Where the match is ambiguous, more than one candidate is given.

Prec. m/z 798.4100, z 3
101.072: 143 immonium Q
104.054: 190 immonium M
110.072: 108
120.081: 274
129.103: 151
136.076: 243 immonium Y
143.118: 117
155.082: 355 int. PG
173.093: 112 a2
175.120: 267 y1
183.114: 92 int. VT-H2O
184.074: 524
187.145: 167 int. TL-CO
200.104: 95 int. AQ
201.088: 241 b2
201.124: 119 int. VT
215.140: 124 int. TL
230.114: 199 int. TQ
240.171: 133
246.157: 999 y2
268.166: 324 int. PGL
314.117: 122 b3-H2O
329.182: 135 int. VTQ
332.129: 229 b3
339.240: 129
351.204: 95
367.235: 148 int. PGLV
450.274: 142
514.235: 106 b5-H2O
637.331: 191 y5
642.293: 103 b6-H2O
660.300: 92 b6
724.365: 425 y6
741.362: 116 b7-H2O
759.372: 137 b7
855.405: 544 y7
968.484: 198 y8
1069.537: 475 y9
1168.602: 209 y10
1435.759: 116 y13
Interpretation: EAMVTQVAQPGLVTLMSYLDAR (prob. 0.99)
Mods: none
Theoretical neutral mass: 2392.2131 Da
Precursor mass error: -2.0 ppm
Share of listed intensity explained: 81%
Backbone bonds with an ion: 13 of 21
From protein: HAD superfamily hydrolase (NCU04613, Q7S2H1)
Species: Neurospora crassa
Measured neutral mass: 2392.208 Da

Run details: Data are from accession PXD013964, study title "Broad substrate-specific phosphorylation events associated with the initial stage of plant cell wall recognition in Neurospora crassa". Material from Neurospora crassa was analysed. Sample conditions: strain: FGSC 2489; genotype: wild type; medium: Vogel's salts, pre-grown on 2% sucrose; treatment: D-xylose; dose: 2 mM; time: 2 minute. The digest was prepared with trypsin. The data come from Q Exactive.